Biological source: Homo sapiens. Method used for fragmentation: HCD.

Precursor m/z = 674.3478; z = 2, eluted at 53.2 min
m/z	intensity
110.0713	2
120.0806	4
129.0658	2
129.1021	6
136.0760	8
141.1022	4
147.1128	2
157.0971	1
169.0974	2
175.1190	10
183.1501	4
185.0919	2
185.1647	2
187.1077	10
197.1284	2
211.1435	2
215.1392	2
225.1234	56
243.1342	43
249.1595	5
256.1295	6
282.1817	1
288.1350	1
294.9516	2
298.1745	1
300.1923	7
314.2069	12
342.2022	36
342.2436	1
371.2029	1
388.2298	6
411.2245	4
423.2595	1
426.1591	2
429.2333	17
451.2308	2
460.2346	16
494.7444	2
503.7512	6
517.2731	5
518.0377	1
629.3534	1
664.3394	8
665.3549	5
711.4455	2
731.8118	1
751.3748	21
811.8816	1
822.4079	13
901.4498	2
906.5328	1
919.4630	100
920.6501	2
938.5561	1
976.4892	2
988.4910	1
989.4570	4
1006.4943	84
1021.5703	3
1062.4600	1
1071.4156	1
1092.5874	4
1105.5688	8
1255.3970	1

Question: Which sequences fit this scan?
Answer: [Acetyl]-SLVSPASFENVR
Confidence: high

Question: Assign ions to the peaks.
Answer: imm F (120.08); int PA-CO (141.10); int SP-CO (157.10); int PA (169.10); y1 (175.12); int SP (185.09); int VS (187.11); a2 (215.14); b2-H2O (225.12); b2 (243.13); int SPA (256.13); int LVS-H2O (282.18); int LVS (300.19); a3 (314.21); b3 (342.20); y3-NH3 (371.20); y3 (388.23); b4-H2O (411.22); b4 (429.23); y8-H2O^2 (451.23); y8^2 (460.23); y9-H2O^2 (494.74); y9^2 (503.75); y4 (517.27); y5 (664.34); y6 (751.37); y7 (822.41); y8-H2O (901.45); y8 (919.46); y9-H2O (988.49); y9 (1006.49); y10 (1105.57)

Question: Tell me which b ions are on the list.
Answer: b2, b3 and b4.

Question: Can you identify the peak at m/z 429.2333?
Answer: The signal at m/z 429.2333 is annotated b4: the first 4 residues (SLVS), charge 1+.

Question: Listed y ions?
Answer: y1, y3, y4, y5, y6, y7, y8, y9 and y10.

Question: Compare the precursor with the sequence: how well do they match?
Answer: That is an error of -1.5 ppm, since the calculated m/z is 674.3488.